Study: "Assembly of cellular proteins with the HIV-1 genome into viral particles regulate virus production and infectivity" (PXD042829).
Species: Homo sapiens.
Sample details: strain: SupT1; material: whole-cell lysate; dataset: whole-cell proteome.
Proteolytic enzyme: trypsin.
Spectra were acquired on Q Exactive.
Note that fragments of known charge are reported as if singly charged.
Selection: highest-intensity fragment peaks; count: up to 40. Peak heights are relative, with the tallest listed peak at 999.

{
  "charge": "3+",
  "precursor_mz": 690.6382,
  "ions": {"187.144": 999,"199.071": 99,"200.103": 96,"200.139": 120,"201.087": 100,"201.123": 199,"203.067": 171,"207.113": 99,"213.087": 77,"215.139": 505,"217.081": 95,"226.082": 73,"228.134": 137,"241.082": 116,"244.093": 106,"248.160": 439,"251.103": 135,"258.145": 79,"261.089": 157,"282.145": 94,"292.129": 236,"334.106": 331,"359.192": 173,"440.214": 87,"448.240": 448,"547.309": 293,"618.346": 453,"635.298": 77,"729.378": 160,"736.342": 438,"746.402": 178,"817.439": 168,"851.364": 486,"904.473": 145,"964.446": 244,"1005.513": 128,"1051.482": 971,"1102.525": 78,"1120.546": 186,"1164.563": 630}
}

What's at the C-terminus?
Residue: lysine (K).

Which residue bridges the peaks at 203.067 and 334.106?
Spacing 131.039 -> methionine (M), residue mass 131.040.

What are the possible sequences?
SDMMEENIDTSAQAVAETK (prob. 0.99)

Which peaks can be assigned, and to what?
203.067 b2
248.160 y2
334.106 b3
359.192 y3-H2O
448.240 y4
547.309 y5
618.346 y6
729.378 y7-NH3
746.402 y7
817.439 y8
904.473 y9
1005.513 y10
1102.525 y11-H2O
1120.546 y11